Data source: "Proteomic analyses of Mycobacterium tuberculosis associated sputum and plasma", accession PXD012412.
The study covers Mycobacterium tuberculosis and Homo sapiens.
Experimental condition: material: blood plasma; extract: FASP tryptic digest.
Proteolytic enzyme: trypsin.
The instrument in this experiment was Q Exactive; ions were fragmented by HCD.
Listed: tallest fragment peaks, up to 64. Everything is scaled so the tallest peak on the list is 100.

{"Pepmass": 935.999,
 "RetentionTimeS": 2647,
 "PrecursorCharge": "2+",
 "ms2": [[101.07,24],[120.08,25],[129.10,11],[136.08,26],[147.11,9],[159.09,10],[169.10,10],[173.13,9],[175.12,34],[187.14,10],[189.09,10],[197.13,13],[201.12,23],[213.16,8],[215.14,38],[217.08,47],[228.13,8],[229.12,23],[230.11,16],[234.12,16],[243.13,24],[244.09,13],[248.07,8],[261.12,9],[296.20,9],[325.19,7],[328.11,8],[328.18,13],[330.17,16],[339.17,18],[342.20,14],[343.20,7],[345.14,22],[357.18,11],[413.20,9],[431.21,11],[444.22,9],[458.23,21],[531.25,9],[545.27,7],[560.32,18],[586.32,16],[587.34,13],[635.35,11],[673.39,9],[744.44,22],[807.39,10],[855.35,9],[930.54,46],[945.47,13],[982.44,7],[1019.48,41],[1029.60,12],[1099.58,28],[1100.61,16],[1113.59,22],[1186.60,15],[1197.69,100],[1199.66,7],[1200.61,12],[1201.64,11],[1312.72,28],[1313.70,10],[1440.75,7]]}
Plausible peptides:
* SELTQDPAVSVALGQTVR (confidence 99%)
PTMs: none; Calculated monoisotopic mass: 1869.9796 Da; Explained intensity: 39%; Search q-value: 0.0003; Protein's organism: Homo sapiens; Cleavage: one end was not made by the enzyme; Stretches of unproven order: S1-E2, P7-A8, S10-V11, G14-V17
Marked peaks: 101.07: Q immonium, 175.12: y1, 189.09: a2, 217.08: b2, 325.19: LTQ-H2O internal, 330.17: b3, 343.20: LTQ internal, 345.14: TQD internal, 413.20: b4-H2O, 431.21: b4, 560.32: y5, 673.39: y6, 744.44: y7, 930.54: y9, 1029.60: y10, 1197.69: y12, 1312.72: y13, 1440.75: y14